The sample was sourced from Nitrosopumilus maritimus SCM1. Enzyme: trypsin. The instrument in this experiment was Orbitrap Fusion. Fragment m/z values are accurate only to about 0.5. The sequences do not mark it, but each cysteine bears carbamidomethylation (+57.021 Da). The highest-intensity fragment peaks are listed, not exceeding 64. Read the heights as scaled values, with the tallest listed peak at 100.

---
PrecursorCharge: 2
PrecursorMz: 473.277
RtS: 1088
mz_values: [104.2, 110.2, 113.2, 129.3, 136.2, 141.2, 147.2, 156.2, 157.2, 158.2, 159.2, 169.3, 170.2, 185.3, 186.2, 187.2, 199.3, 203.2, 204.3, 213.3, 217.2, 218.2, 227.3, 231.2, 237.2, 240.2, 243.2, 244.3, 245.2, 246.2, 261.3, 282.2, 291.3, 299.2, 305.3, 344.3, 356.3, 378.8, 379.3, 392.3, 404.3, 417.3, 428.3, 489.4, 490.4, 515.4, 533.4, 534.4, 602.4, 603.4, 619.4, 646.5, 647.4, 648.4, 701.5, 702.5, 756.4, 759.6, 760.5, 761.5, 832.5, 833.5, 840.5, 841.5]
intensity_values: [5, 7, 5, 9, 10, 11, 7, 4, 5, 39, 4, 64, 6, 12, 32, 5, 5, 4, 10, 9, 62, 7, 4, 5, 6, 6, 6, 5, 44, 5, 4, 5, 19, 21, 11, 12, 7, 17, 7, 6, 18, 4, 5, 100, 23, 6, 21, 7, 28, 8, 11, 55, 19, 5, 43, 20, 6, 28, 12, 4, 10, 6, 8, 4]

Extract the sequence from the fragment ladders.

The precursor sits at m/z 473.277 with charge 2+, so the neutral mass is 944.539 Da.

Start at 19.018 (water plus a proton) and follow the y series from the C-terminus:
y1 147.2: +128.2 = K/Q
y2 204.3: +57.1 = G
y3 305.3: +101.0 = T
y4 392.3: +87.0 = S
y5 489.4: +97.1 = P
y6 602.4: +113.0 = L/I
y7 701.5: +99.1 = V
y8 832.5: +131.0 = M
MH+ minus the last y ion: 113.0 = L/I

b-ion series, N-terminus onward, starting at 1.007 (a proton):
b2 245.2: +244.2 = a gap (could be D + E, or F + P, or L/I + M, or M(+15.99) + P, in either order)
b3 344.3: +99.1 = V

The matched sequence, LMVIPSTGK, has a theoretical mass of 944.536 Da. The steps do not tell L from I or K from Q, so the letters chosen there are not shown by the ladders.

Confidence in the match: 99%
Fragment matches: 104.2 is imm. M; 129.3 is y1-H2O; 147.2 is y1; 186.2 is y2-H2O; 204.3 is y2; 217.2 is a2; 227.3 is b2-H2O; 245.2 is b2; 305.3 is y3; 344.3 is b3; 392.3 is y4; 489.4 is y5; 490.4 is y5 M+1; 602.4 is y6; 603.4 is y6 M+1; 701.5 is y7; 702.5 is y7 M+1; 832.5 is y8; 833.5 is y8 M+1